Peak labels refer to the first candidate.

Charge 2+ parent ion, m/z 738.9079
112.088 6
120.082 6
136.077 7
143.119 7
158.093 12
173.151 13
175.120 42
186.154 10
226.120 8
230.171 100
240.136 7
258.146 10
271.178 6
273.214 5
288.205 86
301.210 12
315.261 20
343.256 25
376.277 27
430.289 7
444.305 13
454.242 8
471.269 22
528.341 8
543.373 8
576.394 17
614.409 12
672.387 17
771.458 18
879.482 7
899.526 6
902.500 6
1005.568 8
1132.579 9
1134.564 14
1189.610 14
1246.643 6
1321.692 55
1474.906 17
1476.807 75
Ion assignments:
- 175.12: y(1)
- 288.21: y(2)
- 1134.56: y(11)
- 343.26: b(1)
- 430.29: b(2)
- 672.39: b(5)
- 771.46: b(6)
- 902.50: b(7)
- 1189.61: b(10)
- 158.09: y(1)-NH3
- 271.18: y(2)-NH3
- 315.26: a(1)
- 1476.81: precursor
- 112.09: imm. R-NH3
- 230.17: cleaved tag
ID: (tmt)-LSGANVMATDLR, probability 99%
Modifications: a TMT 6/10/11-plex tag on the N-terminus
Precursor error: +2.9 ppm
Matched intensity: 59%
Protein: UDP-N-acetylglucosamine 1-carboxyvinyltransferase (murA, Q0K685)
Position in protein: 359-370
Protein's organism: Cupriavidus necator
Measured neutral mass: 1475.801 Da
Order not shown by the fragments: G3-N5, A8-D10

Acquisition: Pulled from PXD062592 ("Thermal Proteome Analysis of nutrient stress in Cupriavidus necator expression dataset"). The biological source of the sample is Cupriavidus necator H16. Digestion: trypsin. The mass spectrometer used for acquisition was Q Exactive. Fragment m/z values are singly charged equivalents where a charge could be assigned, and as recorded otherwise.